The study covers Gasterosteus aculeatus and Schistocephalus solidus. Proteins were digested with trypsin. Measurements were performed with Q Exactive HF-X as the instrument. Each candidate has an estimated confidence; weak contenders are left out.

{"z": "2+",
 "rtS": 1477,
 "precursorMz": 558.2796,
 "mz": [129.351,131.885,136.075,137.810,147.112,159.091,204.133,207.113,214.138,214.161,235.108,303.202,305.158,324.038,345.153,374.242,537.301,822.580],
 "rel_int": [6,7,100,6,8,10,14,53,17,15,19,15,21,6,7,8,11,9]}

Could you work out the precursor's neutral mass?
In daltons, 1114.545, from (m/z − 1.00728) × 2.

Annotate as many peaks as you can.
147.112  y1 +K
204.133  y2 +G
303.202  y3 +V
374.242  y4 +A
537.301  y5 +Y
235.108  b2 +YA
207.113  a2
345.153  int. GTW
136.075  immonium Y
159.091  immonium W

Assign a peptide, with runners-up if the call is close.
YAGTWYAVGK
Probability correct: 0.99
Competing matches: none found

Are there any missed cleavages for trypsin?
None were missed.

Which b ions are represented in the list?
b2.

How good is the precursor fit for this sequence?
The expected m/z is 558.2796, making the error -0.1 ppm.